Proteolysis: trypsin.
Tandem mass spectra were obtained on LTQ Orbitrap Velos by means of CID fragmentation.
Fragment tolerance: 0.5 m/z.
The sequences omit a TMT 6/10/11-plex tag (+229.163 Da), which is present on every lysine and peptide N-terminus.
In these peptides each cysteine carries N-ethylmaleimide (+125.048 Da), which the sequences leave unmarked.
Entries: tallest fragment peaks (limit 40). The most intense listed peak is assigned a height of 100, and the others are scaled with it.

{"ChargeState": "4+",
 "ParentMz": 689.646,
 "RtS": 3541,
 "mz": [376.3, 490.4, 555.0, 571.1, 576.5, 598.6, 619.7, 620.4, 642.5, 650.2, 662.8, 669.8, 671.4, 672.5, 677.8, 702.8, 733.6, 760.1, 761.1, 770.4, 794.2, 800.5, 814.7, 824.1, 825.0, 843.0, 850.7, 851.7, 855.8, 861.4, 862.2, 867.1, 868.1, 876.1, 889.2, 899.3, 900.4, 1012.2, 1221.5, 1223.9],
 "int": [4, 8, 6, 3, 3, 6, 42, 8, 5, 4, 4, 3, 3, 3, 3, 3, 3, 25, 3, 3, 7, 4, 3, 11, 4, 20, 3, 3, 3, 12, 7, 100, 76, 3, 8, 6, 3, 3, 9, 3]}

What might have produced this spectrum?
GCGVVEFKDEEFVKK
Confidence: firm
Could also be: -

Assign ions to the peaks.
y1 (376.3), y4(2+) (490.4), y5(2+) (555.0), y6(2+) or y9(3+) (619.7), b4 (671.4), y2 (733.6), b9(2+) (760.1), b5 (770.4), y14(3+) or b10(2+) (824.1), y8(2+) (855.8), b11(2+) (889.2), b6 (899.3), b6 M+1 (900.4), b13(2+) (1012.2)